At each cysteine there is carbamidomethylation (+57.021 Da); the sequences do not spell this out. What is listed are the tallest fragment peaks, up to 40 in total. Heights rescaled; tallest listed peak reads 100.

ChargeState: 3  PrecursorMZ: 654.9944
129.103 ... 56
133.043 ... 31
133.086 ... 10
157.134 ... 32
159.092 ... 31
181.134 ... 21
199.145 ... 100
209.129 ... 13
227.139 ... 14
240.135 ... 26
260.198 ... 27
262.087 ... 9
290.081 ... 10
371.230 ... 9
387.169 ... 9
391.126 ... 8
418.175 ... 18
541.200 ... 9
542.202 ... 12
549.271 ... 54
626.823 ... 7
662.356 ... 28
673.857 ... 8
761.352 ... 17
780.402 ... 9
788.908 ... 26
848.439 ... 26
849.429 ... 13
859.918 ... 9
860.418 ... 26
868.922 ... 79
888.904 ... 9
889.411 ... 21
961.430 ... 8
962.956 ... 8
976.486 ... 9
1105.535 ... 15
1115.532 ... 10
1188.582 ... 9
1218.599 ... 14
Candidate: [+42.0106]-ALCTEKLEQWLCEKL
Chance of being right: 99%
Mass error: +1.2 ppm; Precursor neutral mass: 1961.961 Da; Order taken from the database: A1-L2, T4-E5, C12-E13, K14-L15
Annotated peaks:
a2 199.145
y13++ 868.922
y4 549.271
immonium W 159.092
immonium C(cam) 133.043
y5 662.356
y2 260.198
y12++ 788.908
y13-NH3++ 860.418
y6 848.439
internal-CEK 418.175
y8 1105.535
y9 1218.599
b2 227.139
b2-H2O 209.129
internal-CE 290.081
b9 1115.532
y12-NH3++ 780.402
y3-H2O 371.230
y13-H2O++ 859.918
b3 387.169
y7 976.486
internal-CT 262.087
internal-CTE 391.126
y10++ 673.857

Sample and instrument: Sample species: Homo sapiens. The fragments were produced by HCD.